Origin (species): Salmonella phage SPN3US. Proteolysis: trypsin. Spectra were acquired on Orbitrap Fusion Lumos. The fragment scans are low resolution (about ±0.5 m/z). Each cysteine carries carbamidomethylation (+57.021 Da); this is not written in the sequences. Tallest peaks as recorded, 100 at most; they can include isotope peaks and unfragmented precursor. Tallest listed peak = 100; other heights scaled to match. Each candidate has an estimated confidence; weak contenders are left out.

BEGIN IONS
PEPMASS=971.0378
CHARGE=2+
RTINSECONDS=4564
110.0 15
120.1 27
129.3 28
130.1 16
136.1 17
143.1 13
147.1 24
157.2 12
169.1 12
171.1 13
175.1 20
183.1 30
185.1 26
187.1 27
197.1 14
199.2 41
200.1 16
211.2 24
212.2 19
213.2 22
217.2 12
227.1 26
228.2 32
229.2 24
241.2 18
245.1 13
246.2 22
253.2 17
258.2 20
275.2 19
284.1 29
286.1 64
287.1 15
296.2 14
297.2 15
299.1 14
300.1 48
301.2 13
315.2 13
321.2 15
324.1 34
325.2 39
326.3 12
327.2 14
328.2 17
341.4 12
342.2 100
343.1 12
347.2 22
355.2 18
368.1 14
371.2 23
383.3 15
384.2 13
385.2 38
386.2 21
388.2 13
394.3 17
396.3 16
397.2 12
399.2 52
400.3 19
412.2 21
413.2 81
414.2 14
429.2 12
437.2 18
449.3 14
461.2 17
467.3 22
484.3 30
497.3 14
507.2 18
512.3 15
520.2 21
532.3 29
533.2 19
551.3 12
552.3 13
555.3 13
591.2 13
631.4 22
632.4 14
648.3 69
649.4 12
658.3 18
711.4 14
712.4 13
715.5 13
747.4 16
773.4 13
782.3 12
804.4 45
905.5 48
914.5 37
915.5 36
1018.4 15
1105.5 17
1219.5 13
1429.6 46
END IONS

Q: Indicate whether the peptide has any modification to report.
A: No, nothing to report.

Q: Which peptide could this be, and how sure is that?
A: LLDAVPLNSLTGVGAAQSSK (0.99)

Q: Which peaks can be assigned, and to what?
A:
y1: 147.1
y3: 321.2
y4: 449.3
y5: 520.2
y6: 591.2
y7: 648.3
y8: 747.4
y9: 804.4
y10: 905.5
y11: 1018.4
y12: 1105.5
y13: 1219.5
y15: 1429.6
y15(2+): 715.5
y19(2+): 914.5
b2: 227.1
b3: 342.2
b4: 413.2
b5: 512.3
b3-18: 324.1
a2: 199.2
a4: 385.2
a5: 484.3
b4 M+1: 414.2
y7 M+1: 649.4

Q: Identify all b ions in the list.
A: b2, b3, b4 and b5.

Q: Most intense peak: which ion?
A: m/z 342.2 is labelled b3, which refers to the first 3 residues (LLD), charge 1+.

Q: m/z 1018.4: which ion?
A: At m/z 1018.4 the ion is y11, which denotes the last 11 residues (LTGVGAAQSSK), charge 1+.